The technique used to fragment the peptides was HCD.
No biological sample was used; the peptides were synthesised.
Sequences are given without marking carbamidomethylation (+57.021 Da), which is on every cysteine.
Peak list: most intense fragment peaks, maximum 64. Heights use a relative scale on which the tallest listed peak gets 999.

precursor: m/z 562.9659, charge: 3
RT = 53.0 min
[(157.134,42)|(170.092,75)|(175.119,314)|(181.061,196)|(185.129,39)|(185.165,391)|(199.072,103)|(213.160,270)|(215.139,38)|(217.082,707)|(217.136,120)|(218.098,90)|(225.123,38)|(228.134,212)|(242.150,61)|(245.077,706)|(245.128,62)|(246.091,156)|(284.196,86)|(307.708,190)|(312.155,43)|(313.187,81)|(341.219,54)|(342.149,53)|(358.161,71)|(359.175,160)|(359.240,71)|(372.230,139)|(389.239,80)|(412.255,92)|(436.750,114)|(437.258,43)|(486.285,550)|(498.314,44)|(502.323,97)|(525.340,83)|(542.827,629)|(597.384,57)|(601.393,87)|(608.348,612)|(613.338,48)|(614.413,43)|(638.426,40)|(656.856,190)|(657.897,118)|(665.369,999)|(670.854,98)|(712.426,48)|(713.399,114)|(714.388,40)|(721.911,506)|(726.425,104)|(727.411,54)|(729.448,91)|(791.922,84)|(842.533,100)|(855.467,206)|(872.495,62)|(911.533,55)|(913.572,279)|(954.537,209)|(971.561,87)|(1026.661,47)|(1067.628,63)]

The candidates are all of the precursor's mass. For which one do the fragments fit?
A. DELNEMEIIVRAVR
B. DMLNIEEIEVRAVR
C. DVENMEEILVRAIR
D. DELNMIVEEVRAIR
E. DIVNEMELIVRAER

Best fit: D

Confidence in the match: near certain
Peak identities: y11(2+) 665.369 | a2 217.082 | b2 245.077 | y9(2+) 542.827 | y10(2+) 608.348 | y8(2+) 486.285 | y12(2+) 721.911 | internal IV-28 185.165 | y1 175.119 | internal IV 213.160 | internal LN 228.134 | y8-17 954.537 | y7-17 855.467 | y5(2+) 307.708 | y11-17(2+) 656.856 | internal LNM 359.175 | internal NM 246.091 | y6(2+) 372.230 | y7(2+) 436.750 | y12-17(2+) 713.399 | y6-17 726.425 | internal NM-28 218.098 | y8 971.561 | b3 358.161 | y3 359.240 | y9-17 1067.628 | y7 872.495 | y5-17 597.384 | y4-17 498.314 | y5 614.413 | internal AI-28 157.134 | internal AI 185.129